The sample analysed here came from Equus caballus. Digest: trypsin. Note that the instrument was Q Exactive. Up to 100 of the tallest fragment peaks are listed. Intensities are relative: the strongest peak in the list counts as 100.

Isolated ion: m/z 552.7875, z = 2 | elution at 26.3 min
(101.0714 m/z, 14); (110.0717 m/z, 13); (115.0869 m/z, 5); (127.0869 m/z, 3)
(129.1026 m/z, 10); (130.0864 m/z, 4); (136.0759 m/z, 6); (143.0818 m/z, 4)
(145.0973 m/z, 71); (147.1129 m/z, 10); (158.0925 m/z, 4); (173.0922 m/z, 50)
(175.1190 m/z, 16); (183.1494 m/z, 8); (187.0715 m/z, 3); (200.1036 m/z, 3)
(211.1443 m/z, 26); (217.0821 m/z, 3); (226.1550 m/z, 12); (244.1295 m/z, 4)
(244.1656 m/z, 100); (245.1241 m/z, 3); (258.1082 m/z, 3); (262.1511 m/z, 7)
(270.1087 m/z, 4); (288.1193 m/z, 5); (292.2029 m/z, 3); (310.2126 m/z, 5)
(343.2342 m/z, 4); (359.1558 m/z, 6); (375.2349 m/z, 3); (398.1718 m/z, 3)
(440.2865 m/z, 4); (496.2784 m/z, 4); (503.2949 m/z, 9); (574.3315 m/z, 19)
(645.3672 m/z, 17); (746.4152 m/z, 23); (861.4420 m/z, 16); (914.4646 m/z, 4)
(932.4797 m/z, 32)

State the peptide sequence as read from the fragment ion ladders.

The precursor appears at m/z 552.7875 with charge 2+; its neutral mass is 1103.560 Da.

Starting from water plus a proton (19.018), the y series reads from the C-terminus:
y1 175.1190: +156.1012 = R
y2 262.1511: +87.0321 = S
y3 375.2349: +113.0838 = L/I
y4 503.2949: +128.0600 = Q
y5 574.3315: +71.0366 = A
y6 645.3672: +71.0357 = A
y7 746.4152: +101.0480 = T
y8 861.4420: +115.0268 = D
y9 932.4797: +71.0377 = A
Mass difference, last y ion to MH+: 172.09 = perhaps A + T (order unknown)

In the b series, reading runs from the N-terminus and begins at a proton (1.007):
b2 173.0922: +172.0849 = perhaps A + T (order unknown)
b3 244.1295: +71.0373 = A
b4 359.1558: +115.0263 = D

Reading, N- to C-terminus: (172.0849 Da)ADTAAQLSR (unresolved stretches are given as masses). Read L as L or I.

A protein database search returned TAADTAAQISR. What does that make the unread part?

- TA: calculated 172.085, observed 172.0849
Calculated mass 1103.557 Da; observed 1103.560 Da.

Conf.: 99%
Marked peaks:
101.0714 imm. Q
115.0869 int AA-CO
143.0818 int AA
145.0973 a2
158.0925 y1-NH3
173.0922 b2
175.1190 y1
187.0715 int AD
200.1036 int AQ
217.0821 int DT
244.1295 b3
245.1241 y2-NH3
258.1082 int AAD
262.1511 y2
270.1087 int ADT-H2O
288.1193 int ADT
359.1558 b4
375.2349 y3
503.2949 y4
574.3315 y5
645.3672 y6
746.4152 y7
861.4420 y8
914.4646 y9-H2O
932.4797 y9